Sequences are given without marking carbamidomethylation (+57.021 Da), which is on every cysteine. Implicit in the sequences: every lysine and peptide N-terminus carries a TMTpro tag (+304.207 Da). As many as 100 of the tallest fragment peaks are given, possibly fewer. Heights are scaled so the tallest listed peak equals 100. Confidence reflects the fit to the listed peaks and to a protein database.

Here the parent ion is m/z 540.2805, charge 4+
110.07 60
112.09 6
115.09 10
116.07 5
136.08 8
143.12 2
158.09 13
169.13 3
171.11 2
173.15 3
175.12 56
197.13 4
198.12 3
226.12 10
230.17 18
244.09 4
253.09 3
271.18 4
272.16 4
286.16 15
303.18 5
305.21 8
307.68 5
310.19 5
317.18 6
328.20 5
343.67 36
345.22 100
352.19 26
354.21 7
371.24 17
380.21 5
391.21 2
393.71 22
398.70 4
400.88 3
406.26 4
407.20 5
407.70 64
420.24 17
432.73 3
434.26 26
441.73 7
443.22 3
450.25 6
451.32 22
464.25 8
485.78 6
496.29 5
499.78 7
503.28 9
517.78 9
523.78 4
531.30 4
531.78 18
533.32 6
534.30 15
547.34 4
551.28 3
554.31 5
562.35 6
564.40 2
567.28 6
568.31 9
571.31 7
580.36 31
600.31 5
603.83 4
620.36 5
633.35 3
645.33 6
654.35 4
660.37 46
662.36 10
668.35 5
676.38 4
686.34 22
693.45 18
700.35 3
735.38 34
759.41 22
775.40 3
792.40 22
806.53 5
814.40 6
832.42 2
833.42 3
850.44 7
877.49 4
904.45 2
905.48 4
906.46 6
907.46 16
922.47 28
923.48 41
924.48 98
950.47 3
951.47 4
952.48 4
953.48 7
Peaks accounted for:
- immonium H, 110.07
- immonium R-NH3, 112.09
- immonium Y, 136.08
- y(1)-NH3, 158.09
- y(1), 175.12
- intact tag, 305.21
- y(3)-NH3, 354.21
- y(3), 371.24
- y(6)++, 380.21
- b(2)-CH4SO, 503.28
- b(6)++, 531.78
- y(4), 534.30
- b(2), 567.28
- b(7)++, 600.31
- y(5)-NH3, 645.33
- y(5), 662.36
- b(9)++, 700.35
- y(6), 759.41
Call: M[+15.9949]DERPIHAEPQYPVR
Certainty: 0.95
Close rivals: none
Molecular formula: C88[13C]7H149N25[15N]2O28S | Theoretical neutral mass: 2157.0962 Da | Intensity explained: 22% | Bond coverage: 8 of 14 | Taxon: Homo sapiens | Order not fixed by the main ion series: M1-D2, E3-I6, A8-E9, P13-V14
Looks chimeric with: DLSDGLR (2+), giving y(3) 345.22, b(2) 533.32, b(3) 620.36, y(6) 660.37, b(4) 735.38, b(5) 792.40, b(6) 905.48

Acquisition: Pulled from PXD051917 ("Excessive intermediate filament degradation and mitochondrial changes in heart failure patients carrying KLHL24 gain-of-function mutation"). The biological material was derived from Homo sapiens. The peptides result from digestion with trypsin. Tandem mass spectra were obtained on Orbitrap Exploris 480 by means of HCD fragmentation.